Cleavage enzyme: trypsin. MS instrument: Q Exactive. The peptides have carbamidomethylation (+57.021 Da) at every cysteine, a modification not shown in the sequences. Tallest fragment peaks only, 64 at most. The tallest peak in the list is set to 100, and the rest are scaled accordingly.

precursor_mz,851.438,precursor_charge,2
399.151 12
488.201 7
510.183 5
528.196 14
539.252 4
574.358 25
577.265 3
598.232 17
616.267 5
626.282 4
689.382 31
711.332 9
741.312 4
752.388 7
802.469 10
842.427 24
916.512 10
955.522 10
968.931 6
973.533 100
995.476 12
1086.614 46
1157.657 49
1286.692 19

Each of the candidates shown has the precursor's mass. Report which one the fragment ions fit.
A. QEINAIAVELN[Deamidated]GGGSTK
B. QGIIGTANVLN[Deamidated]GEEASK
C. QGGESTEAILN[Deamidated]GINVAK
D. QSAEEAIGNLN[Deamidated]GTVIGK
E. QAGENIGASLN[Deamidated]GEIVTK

D. Matched fragment ions of the b and y series: 0 for A, 0 for B, 0 for C, 9 for D and 0 for E.

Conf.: 98%
Fragment assignments: 399.151 [b4-NH3] | 528.196 [b5-NH3] | 574.358 [y6] | 616.267 [b6] | 689.382 [y7] | 711.332 [b7-H2O] | 802.469 [y8] | 842.427 [parent-H2O^2+] | 916.512 [y9] | 955.522 [y10-H2O] | 973.533 [y10] | 995.476 [b10-H2O] | 1086.614 [y11] | 1157.657 [y12] | 1286.692 [y13]